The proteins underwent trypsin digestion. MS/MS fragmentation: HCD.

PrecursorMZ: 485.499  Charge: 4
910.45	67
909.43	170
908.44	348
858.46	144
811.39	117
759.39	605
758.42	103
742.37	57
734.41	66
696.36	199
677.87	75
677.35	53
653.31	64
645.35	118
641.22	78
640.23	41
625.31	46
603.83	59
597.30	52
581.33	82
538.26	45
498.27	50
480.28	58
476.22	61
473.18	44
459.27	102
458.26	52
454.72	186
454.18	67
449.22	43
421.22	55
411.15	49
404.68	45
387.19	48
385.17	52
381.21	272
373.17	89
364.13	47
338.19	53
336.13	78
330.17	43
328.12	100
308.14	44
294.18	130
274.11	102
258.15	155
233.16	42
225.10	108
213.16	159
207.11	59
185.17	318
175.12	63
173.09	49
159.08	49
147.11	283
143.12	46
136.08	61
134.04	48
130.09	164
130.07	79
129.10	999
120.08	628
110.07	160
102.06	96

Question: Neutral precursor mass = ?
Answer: The value is 1937.967 Da, the product of (m/z − 1.00728) and 4.

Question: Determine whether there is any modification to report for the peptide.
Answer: Yes - oxidation on M1 and deamidation on N11.

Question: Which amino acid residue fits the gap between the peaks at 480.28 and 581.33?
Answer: The gap amounts to 101.05; the matching residue is threonine (T) at residue mass 101.05.

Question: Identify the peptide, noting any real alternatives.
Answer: M[Oxidation]TSHLFGLKPN[Deamidated]DTVSFK, 0.98

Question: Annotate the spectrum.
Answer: imm(H) 110.07; imm(F) 120.08; y1-H2O 129.10; y1-NH3 130.09; y1 147.11; y2 294.18; int(PN[Deamidated]D) 328.12; int(SHL) 338.19; y3 381.21; y8++ 454.72; b4 473.18; y4 480.28; y5 581.33; y11++ 603.83; y12++ 677.35; y6 696.36; y7 811.39; y8 908.44

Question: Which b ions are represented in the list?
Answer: b4.

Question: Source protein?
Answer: NADH-cytochrome b5 reductase 2 (MCR1, P36060), residues 130 to 146.

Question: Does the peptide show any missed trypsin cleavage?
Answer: No missed sites.